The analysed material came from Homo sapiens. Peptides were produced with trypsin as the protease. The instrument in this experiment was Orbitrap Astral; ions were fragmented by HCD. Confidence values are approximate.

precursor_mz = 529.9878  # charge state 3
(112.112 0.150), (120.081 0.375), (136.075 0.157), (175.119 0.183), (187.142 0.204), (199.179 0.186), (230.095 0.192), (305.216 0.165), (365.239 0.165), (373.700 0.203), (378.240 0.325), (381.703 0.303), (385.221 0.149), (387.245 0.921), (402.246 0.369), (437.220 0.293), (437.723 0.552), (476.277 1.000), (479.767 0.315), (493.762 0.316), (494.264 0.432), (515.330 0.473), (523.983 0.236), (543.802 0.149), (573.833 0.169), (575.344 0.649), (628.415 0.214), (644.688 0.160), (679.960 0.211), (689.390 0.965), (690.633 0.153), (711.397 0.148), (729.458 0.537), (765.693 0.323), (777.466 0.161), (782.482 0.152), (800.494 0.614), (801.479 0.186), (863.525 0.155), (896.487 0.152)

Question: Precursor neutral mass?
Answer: 1586.942 Da; that is (m/z − 1.00728) times 3.

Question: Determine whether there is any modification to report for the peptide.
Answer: Yes, report a TMTpro tag on the N-terminus.

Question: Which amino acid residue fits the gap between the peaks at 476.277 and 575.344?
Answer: Gap: 99.067 | Match: valine (V) | Residue mass: 99.068

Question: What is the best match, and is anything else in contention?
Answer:
#1 [+304.2071]-GNVNVATLLLNR (confident, 99%)

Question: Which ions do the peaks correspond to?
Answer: y1 at 175.119, tag ion at 305.216, y6++ at 365.239, y3-NH3 at 385.221, y3 at 402.246, b2 at 476.277, y4 at 515.330, precursor-H2O+++ at 523.983, b3 at 575.344, y5 at 628.415, b4 at 689.390, y6 at 729.458, y7-H2O at 782.482, y7 at 800.494